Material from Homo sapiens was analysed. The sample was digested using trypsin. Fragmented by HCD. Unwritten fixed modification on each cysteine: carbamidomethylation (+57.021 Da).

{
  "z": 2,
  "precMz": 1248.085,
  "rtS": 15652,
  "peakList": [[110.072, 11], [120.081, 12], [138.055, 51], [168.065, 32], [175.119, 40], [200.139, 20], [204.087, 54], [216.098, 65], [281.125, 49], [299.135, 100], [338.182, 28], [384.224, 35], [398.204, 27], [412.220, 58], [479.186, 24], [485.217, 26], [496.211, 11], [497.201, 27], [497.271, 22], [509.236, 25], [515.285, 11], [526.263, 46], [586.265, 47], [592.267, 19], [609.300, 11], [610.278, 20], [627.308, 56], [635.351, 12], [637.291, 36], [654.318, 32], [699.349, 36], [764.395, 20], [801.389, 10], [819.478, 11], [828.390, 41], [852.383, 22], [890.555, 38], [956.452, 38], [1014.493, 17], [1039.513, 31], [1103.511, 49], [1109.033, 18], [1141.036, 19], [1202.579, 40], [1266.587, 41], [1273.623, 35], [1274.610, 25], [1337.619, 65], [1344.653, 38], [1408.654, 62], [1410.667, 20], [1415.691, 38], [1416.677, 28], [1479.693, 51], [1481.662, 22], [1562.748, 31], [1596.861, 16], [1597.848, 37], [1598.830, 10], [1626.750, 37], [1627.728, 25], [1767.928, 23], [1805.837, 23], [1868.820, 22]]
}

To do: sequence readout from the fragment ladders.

Precursor m/z 1248.085, charge 2+, neutral mass 2494.155 Da.

Stepping through the y ions from the C-terminus, beginning from water plus a proton (19.018):
y1 175.119: +156.101 = R
y2 338.182: +163.063 = Y
y3 485.217: +147.035 = M(+15.99)
y4 586.265: +101.048 = T
y5 699.349: +113.084 = L/I
y6 828.390: +129.041 = E
y7 956.452: +128.062 = Q
y8 1103.511: +147.059 = F
y9 1266.587: +163.076 = Y
y10 1337.619: +71.032 = A
y11 1408.654: +71.035 = A
y12 1479.693: +71.039 = A
y13 1626.750: +147.057 = F
Subtracting the last y ion from MH+: 868.41 = an unread stretch

b-ion series, N-terminus onward, starting at 1.007 (a proton):
b2 216.098: +215.091 = tentatively N + T, or Q + S, order unknown
b(n) 627.308: +411.210 = an unread stretch

Joining the ladders at b 627.308 and y 1626.750: 242.11 = tentatively E + L/I, or N + Q, order unknown

Sequence with mass gaps: {215.091}{411.210}{242.11}FAAAYFQELTM[+15.9949]YR. L is written for L/I.

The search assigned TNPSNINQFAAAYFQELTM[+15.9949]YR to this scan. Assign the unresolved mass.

TN weighs 215.091, for the gap of 215.091.
PSNI weighs 411.212, for the gap of 411.210.
NQ weighs 242.102, for the gap of 242.11.
Whole peptide: calculated 2494.159 Da, measured 2494.155.

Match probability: 99%
What each peak is: 175.119 [y1+], 338.182 [y2+], 485.217 [y3+], 586.265 [y4+], 699.349 [y5+], 828.390 [y6+], 956.452 [y7+], 1103.511 [y8+], 1266.587 [y9+], 1337.619 [y10+], 1408.654 [y11+], 1479.693 [y12+], 1626.750 [y13+], 216.098 [b2+], 627.308 [b6+], 635.351 [y5-CH4SO+], 764.395 [y6-CH4SO+], 1039.513 [y8-CH4SO+], 1202.579 [y9-CH4SO+], 1273.623 [y10-CH4SO+], 1344.653 [y11-CH4SO+], 1415.691 [y12-CH4SO+], 496.211 [b5-H2O+], 497.201 [b5-NH3+], 609.300 [b6-H2O+], 610.278 [b6-NH3+], 852.383 [b8-NH3+], 281.125 [int. NPS-H2O], 299.135 [int. NPS], 412.220 [int. PSNI], 526.263 [int. PSNIN], 654.318 [int. PSNINQ], 120.081 [imm. F]